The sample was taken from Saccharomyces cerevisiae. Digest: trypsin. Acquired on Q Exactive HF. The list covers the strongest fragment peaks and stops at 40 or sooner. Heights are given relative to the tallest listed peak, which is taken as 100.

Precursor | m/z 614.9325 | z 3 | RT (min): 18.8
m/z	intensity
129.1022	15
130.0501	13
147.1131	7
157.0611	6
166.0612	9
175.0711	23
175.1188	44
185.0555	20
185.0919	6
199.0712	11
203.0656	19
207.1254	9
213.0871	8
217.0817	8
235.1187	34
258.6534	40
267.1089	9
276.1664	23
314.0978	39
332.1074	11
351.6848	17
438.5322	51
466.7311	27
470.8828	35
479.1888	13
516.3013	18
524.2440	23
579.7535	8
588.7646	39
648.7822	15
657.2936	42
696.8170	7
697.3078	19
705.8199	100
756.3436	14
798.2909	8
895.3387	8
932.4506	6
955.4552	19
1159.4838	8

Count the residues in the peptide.
A total of 16 residues.

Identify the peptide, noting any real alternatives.
DSETPHEDTEADANRR
Match probability: 99%

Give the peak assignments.
ion	m/z
a2	175.0711
y1	175.1188
b2-H2O	185.0555
internal SE-H2O	199.0712
b2	203.0656
internal PH-CO	207.1254
internal SE	217.0817
internal PH	235.1187
y4++	258.6534
internal HE	267.1089
b3-H2O	314.0978
b3	332.1074
y6++	351.6848
y8++	466.7311
internal PHED	479.1888
y4	516.3013
y9++	524.2440
y10-H2O++	579.7535
y10++	588.7646
y11-NH3++	648.7822
y11++	657.2936
y12-H2O++	696.8170
y12-NH3++	697.3078
y12++	705.8199
y13++	756.3436
y8	932.4506